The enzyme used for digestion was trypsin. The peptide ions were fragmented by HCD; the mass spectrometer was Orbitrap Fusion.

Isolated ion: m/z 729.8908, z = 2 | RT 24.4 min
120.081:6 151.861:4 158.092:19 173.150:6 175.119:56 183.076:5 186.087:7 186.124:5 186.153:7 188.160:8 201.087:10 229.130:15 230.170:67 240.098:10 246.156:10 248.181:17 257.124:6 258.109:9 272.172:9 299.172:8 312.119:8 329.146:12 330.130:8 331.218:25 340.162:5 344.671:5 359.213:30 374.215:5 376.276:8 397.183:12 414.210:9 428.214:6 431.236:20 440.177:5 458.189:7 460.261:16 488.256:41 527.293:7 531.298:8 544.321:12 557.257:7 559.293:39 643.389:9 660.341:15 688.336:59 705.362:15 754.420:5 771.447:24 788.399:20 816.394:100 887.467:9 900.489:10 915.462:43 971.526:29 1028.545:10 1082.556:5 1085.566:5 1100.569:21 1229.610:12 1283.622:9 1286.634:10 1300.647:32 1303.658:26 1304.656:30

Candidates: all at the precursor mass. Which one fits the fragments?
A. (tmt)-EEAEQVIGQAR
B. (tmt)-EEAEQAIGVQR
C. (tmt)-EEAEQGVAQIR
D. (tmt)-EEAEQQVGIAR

Option A.

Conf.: confident
Peak identities: 158.092: y1-NH3+; 175.119: y1+; 183.076: internal EA-H2O; 186.087: internal GQ; 201.087: internal EA; 229.130: y2-NH3+; 230.170: cleaved tag; 240.098: internal EQ-H2O; 246.156: y2+; 257.124: internal GQA; 258.109: internal EQ; 299.172: internal IGQ; 312.119: internal EAE-H2O; 329.146: internal AEQ; 330.130: internal EAE; 331.218: a1+; 359.213: b1+; 374.215: y3+; 414.210: y4-NH3+; 428.214: internal AEQV; 431.236: y4+; 458.189: internal EAEQ; 460.261: a2+; 488.256: b2+; 527.293: y5-NH3+; 531.298: a3+; 544.321: y5+; 559.293: b3+; 643.389: y6+; 660.341: a4+; 688.336: b4+; 754.420: y7-NH3+; 771.447: y7+; 788.399: a5+; 816.394: b5+; 887.467: a6+; 900.489: y8+; 915.462: b6+; 971.526: y9+; 1028.545: b7+; 1082.556: y10-H2O+; 1085.566: b8+; 1100.569: y10+